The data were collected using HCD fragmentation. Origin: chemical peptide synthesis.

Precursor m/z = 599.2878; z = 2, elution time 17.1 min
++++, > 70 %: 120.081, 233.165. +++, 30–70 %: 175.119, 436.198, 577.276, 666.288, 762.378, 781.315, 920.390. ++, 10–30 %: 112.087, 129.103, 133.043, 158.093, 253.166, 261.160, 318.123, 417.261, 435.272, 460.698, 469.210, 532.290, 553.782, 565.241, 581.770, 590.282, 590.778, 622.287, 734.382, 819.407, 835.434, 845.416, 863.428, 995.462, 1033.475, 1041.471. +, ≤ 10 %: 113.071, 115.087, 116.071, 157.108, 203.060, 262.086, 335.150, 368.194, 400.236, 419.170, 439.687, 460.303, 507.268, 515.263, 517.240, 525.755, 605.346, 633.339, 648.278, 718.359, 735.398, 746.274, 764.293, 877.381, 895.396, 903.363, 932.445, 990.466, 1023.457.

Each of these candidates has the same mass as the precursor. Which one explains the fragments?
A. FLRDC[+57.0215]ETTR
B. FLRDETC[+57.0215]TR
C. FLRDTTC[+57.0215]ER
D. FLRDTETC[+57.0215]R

Chosen: D (FLRDTETC[+57.0215]R).

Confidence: 0.99
Peak assignments: 175.12 -> y_1 | 335.15 -> y_2 | 436.20 -> y_3 | 565.24 -> y_4 | 666.29 -> y_5 | 781.32 -> y_6 | 469.21 -> y_7²⁺ | 525.76 -> y_8²⁺ | 261.16 -> b_2 | 417.26 -> b_3 | 532.29 -> b_4 | 633.34 -> b_5 | 762.38 -> b_6 | 863.43 -> b_7 | 1023.46 -> b_8 | 157.11 -> y_1-H2O | 158.09 -> y_1-NH3 | 318.12 -> y_2-NH3 | 419.17 -> y_3-NH3 | 648.28 -> y_5-H2O | 764.29 -> y_6-NH3 | 920.39 -> y_7-NH3 | 460.70 -> y_7-NH3²⁺ | 1033.48 -> y_8-NH3 | 517.24 -> y_8-NH3²⁺ | 400.24 -> b_3-NH3 | 515.26 -> b_4-NH3 | 845.42 -> b_7-H2O | 233.17 -> a_2 | 734.38 -> a_6 | 835.43 -> a_7 | 995.46 -> a_8 | 590.28 -> prec-H2O²⁺ | 590.78 -> prec-NH3²⁺ | 262.09 -> internal-TC[+57.0215] | 112.09 -> immonium R-NH3 | 120.08 -> immonium F | 133.04 -> immonium C(cam)